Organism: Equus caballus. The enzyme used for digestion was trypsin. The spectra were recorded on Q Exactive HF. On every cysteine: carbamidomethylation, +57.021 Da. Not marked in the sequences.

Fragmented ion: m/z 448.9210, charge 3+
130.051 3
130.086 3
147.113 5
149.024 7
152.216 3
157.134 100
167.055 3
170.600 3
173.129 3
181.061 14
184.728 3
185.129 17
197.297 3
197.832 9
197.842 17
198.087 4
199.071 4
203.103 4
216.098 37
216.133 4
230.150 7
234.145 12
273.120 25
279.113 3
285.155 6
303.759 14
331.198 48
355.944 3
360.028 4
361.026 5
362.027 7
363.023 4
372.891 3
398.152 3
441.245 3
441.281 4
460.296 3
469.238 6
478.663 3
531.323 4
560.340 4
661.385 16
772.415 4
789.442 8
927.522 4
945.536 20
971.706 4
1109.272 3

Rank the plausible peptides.
AISQGVQTTKPSK
Chance of being right: 0.99
Next best: nothing close

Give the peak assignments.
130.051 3 unassigned
130.086 3 y1-NH3
147.113 5 y1
149.024 7 unassigned
152.216 3 unassigned
157.134 100 a2
167.055 3 unassigned
170.600 3 unassigned
173.129 3 unassigned
181.061 14 unassigned
184.728 3 unassigned
185.129 17 b2
197.297 3 unassigned
197.832 9 unassigned
197.842 17 unassigned
198.087 4 internal SQ-H2O
199.071 4 unassigned
203.103 4 internal TT
216.098 37 internal SQ
216.133 4 y2-H2O
230.150 7 y4++
234.145 12 y2
273.120 25 internal SQG
279.113 3 unassigned
285.155 6 internal QGV
303.759 14 unassigned
331.198 48 y3
355.944 3 unassigned
360.028 4 unassigned
361.026 5 unassigned
362.027 7 unassigned
363.023 4 unassigned
372.891 3 unassigned
398.152 3 unassigned
441.245 3 unassigned
441.281 4 y4-H2O
460.296 3 unassigned
469.238 6 unassigned
478.663 3 unassigned
531.323 4 unassigned
560.340 4 y5
661.385 16 y6
772.415 4 y7-NH3
789.442 8 y7
927.522 4 y9-H2O
945.536 20 y9
971.706 4 unassigned
1109.272 3 unassigned

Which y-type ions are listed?
y1, y2, y3, y4, y5, y6, y7 and y9.